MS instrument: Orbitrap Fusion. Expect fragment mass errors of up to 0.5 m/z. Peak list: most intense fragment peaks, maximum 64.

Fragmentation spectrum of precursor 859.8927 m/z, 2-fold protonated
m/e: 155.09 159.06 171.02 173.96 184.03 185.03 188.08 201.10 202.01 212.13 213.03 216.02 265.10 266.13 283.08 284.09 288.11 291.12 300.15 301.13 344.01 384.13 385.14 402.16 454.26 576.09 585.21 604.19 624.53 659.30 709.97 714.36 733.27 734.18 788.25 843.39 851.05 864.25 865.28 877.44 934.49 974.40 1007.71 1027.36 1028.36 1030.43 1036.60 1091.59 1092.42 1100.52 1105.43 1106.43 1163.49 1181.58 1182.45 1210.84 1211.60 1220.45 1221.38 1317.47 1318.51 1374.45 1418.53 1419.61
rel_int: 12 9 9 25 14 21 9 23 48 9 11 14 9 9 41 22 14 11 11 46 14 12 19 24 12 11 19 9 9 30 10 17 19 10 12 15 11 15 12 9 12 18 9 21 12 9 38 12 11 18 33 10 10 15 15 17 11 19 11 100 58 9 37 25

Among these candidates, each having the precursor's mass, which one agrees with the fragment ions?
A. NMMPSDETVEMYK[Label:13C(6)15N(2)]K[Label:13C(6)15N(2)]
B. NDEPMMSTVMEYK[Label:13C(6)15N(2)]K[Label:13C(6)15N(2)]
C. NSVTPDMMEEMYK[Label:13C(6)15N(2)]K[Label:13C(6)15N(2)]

Option: C; peptide: NSVTPDMMEEMYK[Label:13C(6)15N(2)]K[Label:13C(6)15N(2)].

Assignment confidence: very high, 99%
Marked peaks: {"155.09": "y1", "173.96": "a2", "184.03": "b2-H2O", "185.03": "b2-NH3", "202.01": "b2", "283.08": "b3-H2O", "291.12": "y2", "301.13": "b3", "384.13": "b4-H2O", "385.14": "b4-NH3", "402.16": "b4", "454.26": "y3", "585.21": "y4", "659.30": "y10(2+)", "709.97": "y11(2+)", "714.36": "y5", "843.39": "y6", "851.05": "prec-H2O(2+)", "974.40": "y7", "1105.43": "y8", "1106.43": "y8 13C", "1220.45": "y9", "1221.38": "y9 13C", "1317.47": "y10", "1318.51": "y10 13C", "1418.53": "y11", "1419.61": "y11 13C"}